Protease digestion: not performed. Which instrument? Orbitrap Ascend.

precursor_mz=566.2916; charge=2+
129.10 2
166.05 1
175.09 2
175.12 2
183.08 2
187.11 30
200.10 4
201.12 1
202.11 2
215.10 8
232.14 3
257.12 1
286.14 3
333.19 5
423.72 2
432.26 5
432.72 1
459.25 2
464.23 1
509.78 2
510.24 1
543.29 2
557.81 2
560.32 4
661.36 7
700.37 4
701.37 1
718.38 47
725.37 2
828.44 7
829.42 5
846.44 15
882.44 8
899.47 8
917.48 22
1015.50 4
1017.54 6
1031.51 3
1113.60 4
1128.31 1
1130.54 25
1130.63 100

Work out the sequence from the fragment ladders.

The precursor, m/z 566.2916 with charge state 2+, has neutral mass 1130.569 Da.

The y series goes from the C-terminus, and its starting value is water plus a proton (19.018):
y1 175.12: +156.10 = R
y2 232.14: +57.02 = G
y3 333.19: +101.05 = T
y4 432.26: +99.07 = V
y5 560.32: +128.06 = Q
y6 661.36: +101.04 = T
y7 718.38: +57.02 = G
y8 846.44: +128.06 = Q
y9 917.48: +71.04 = A
Gap between the last y ion and the whole peptide (MH+): 214.10 = a mass that would fit D + V

Stepping through the b ions from the N-terminus, beginning from a proton (1.007):
b2 215.10: +214.09 = a mass that would fit D + V
b3 286.14: +71.04 = A

What the steps support is <214.09>AQGTQVTGR; they leave the rest open.

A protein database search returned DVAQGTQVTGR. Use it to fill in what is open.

214.09 Da is DV, whose residues add up to 214.095.
Its calculated mass is 1130.568 Da, and the precursor gives 1130.569.

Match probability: 99%
Labelled peaks: y7 (718.38), a2 (187.11), y9 (917.48), y8 (846.44), b2 (215.10), y9-H2O (899.47), b9-H2O (882.44), y8-H2O (828.44), y6 (661.36), y3 (333.19), y8-NH3 (829.42), y4 (432.26), int(AQ) (200.10), y7-H2O (700.37), y5 (560.32), b3 (286.14), y2 (232.14), y1 (175.12), y9++ (459.25), y8++ (423.72), y5-NH3 (543.29), int(VT) (201.12), int(AQG) (257.12)